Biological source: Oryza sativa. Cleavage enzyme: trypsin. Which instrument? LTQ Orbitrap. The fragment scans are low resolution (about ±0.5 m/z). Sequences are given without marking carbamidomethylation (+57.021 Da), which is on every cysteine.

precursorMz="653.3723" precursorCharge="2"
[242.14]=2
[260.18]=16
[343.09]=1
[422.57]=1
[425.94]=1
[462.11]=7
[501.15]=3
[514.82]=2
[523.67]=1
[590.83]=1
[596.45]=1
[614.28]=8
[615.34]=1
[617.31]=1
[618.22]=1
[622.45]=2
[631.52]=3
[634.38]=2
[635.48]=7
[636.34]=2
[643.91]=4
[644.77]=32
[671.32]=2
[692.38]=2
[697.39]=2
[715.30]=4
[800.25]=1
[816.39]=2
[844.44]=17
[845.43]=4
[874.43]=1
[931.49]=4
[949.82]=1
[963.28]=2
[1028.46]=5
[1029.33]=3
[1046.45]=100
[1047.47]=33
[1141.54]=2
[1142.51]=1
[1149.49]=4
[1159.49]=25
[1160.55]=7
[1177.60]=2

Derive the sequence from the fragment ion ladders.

For precursor m/z 653.3723 and charge 2+: neutral mass 1304.730 Da.

The y-ion series, read from the C-terminus, with a start of 19.018 (water plus a proton):
y2 260.18: +241.16 = perhaps K/Q + L/I (order unknown)
y4 462.11: +201.93 = perhaps A + M, or D + S, or T + T (order unknown)
y6 692.38: +230.27 = perhaps D + D, or E + T, or M + V (order unknown)
y? 1149.49: +457.11 = a stretch of undetermined residues
Spacing between the final y ion and MH+: 156.25 = R

b-ion series, N-terminus onward, starting at 1.007 (a proton):
b? 501.15: +500.14 = a stretch of undetermined residues
b? 614.28: +113.13 = L/I
b? 715.30: +101.02 = T
b? 844.44: +129.14 = E
b? 931.49: +87.05 = S
b? 1046.45: +114.96 = D
b? 1159.49: +113.04 = L/I
What is left from the last b ion to MH+ less water: 128.24 = K/Q

b 501.15 plus y 1149.49 differs from the neutral mass plus two protons by 343.90 = a stretch of undetermined residues

These singly charged ions give only part of the sequence: R[343.90 Da]LTESDL(K/Q). I and L are not distinguished.

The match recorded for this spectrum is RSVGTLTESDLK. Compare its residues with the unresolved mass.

343.90: SVGT, 344.170 by calculation
Its calculated mass is 1304.694 Da, and the precursor gives 1304.730.

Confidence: very high, 99%
Explained peaks:
* 242.14 = y2-H2O
* 260.18 = y2
* 462.11 = y4
* 501.15 = b5
* 614.28 = b6
* 615.34 = b6+i
* 692.38 = y6
* 715.30 = b7
* 816.39 = a8
* 844.44 = b8
* 845.43 = b8+i
* 931.49 = b9
* 1028.46 = b10-H2O
* 1046.45 = b10
* 1047.47 = b10+i
* 1141.54 = b11-H2O
* 1149.49 = y11
* 1159.49 = b11
* 1160.55 = b11+i